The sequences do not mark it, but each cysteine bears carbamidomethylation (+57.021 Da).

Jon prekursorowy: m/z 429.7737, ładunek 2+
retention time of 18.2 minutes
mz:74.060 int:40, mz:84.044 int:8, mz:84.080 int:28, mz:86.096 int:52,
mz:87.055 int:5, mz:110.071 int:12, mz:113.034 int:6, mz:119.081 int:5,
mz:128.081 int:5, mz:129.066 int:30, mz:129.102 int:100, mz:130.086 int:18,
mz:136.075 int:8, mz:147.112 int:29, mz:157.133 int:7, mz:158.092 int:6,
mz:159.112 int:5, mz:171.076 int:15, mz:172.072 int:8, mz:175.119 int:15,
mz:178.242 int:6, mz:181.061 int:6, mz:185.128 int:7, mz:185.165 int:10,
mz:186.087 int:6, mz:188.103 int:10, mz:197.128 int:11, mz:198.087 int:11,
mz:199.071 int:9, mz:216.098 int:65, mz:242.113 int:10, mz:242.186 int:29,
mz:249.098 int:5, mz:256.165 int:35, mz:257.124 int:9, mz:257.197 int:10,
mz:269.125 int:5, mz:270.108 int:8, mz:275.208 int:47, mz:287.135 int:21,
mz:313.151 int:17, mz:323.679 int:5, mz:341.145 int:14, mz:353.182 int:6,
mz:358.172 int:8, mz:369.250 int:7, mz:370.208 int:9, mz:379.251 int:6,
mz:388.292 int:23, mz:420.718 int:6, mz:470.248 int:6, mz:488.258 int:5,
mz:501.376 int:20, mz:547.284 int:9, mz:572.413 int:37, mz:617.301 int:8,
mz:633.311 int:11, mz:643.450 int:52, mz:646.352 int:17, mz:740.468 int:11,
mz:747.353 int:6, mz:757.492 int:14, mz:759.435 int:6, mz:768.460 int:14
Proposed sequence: TNAAIIKK
How sure: 99%
Close rivals: none
Monoisotopic mass: 857.5335 Da | Precursor mass error: -0.7 ppm | Matched intensity: 73% | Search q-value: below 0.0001 | Observed mass: 857.533 Da | Stretches of unproven order: none
Fragment matches:
mz:74.060 int:40 (a1), mz:84.044 int:8 (unknown), mz:84.080 int:28 (immonium K-17), mz:86.096 int:52 (immonium L/I),
mz:87.055 int:5 (immonium N), mz:110.071 int:12 (unknown), mz:113.034 int:6 (unknown), mz:119.081 int:5 (unknown),
mz:128.081 int:5 (unknown), mz:129.066 int:30 (unknown), mz:129.102 int:100 (y1-18), mz:130.086 int:18 (y1-17),
mz:136.075 int:8 (unknown), mz:147.112 int:29 (y1), mz:157.133 int:7 (internal AI-28), mz:158.092 int:6 (internal NA-28),
mz:159.112 int:5 (unknown), mz:171.076 int:15 (unknown), mz:172.072 int:8 (unknown), mz:175.119 int:15 (unknown),
mz:178.242 int:6 (unknown), mz:181.061 int:6 (unknown), mz:185.128 int:7 (internal AI), mz:185.165 int:10 (unknown),
mz:186.087 int:6 (internal NA), mz:188.103 int:10 (a2), mz:197.128 int:11 (unknown), mz:198.087 int:11 (b2-18),
mz:199.071 int:9 (b2-17), mz:216.098 int:65 (b2), mz:242.113 int:10 (unknown), mz:242.186 int:29 (internal IK),
mz:249.098 int:5 (unknown), mz:256.165 int:35 (internal AAI), mz:257.124 int:9 (internal NAA), mz:257.197 int:10 (y2-18),
mz:269.125 int:5 (b3-18), mz:270.108 int:8 (b3-17), mz:275.208 int:47 (y2), mz:287.135 int:21 (b3),
mz:313.151 int:17 (unknown), mz:323.679 int:5 (unknown), mz:341.145 int:14 (b4-17), mz:353.182 int:6 (unknown),
mz:358.172 int:8 (b4), mz:369.250 int:7 (internal AAII), mz:370.208 int:9 (internal NAAI), mz:379.251 int:6 (y7^2),
mz:388.292 int:23 (y3), mz:420.718 int:6 (unknown), mz:470.248 int:6 (unknown), mz:488.258 int:5 (unknown),
mz:501.376 int:20 (y4), mz:547.284 int:9 (unknown), mz:572.413 int:37 (y5), mz:617.301 int:8 (unknown),
mz:633.311 int:11 (unknown), mz:643.450 int:52 (y6), mz:646.352 int:17 (unknown), mz:740.468 int:11 (y7-17),
mz:747.353 int:6 (unknown), mz:757.492 int:14 (y7), mz:759.435 int:6 (unknown), mz:768.460 int:14 (unknown)

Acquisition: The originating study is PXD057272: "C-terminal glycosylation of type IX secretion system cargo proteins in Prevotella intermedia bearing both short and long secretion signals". The sample is from Prevotella intermedia ATCC 25611 = DSM 20706. Recorded for this sample: strain: ATCC 25611; medium: brain-heart infusion and tryptic soy broth with hemin, vitamin K and cysteine; time: 24 h growth. Protease: trypsin. Instrument used: Orbitrap Fusion Lumos.